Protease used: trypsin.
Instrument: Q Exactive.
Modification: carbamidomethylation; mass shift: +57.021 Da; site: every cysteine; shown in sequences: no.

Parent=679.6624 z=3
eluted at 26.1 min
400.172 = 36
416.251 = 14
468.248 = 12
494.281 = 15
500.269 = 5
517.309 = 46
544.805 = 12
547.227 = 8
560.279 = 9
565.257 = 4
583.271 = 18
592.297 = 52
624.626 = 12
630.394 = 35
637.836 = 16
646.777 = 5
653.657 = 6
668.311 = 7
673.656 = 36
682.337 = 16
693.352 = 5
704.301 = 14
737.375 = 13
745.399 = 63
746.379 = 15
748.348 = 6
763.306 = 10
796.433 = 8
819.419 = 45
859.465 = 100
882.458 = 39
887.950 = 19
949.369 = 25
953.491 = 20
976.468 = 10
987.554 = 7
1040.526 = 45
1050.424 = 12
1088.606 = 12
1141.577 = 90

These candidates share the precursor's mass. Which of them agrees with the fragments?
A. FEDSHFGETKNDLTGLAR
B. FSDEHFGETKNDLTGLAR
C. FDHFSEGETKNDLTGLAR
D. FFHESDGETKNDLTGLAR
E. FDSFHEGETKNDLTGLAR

Answer C: FDHFSEGETKNDLTGLAR.

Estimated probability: 99%
Ion assignments: 494.281 y9^2, 517.309 y5, 544.805 y10^2, 547.227 b4, 592.297 y16^3, 630.394 y6, 637.836 y12^2, 646.777 b11^2, 673.656 precursor-18^3, 693.352 y13-18^2, 704.301 b12^2, 737.375 y14-17^2, 763.306 b6, 819.419 y15^2, 859.465 y8, 887.950 y16^2, 949.369 b8, 987.554 y9, 1050.424 b9, 1088.606 y10
Further peaks fit a co-eluting peptide: SQTSASLVDFSSK, charge 2, m/z 678.84; its peaks: 468.248 y4, 583.271 y5, 682.337 y6, 882.458 y8, 953.491 y9, 1040.526 y10, 1141.577 y11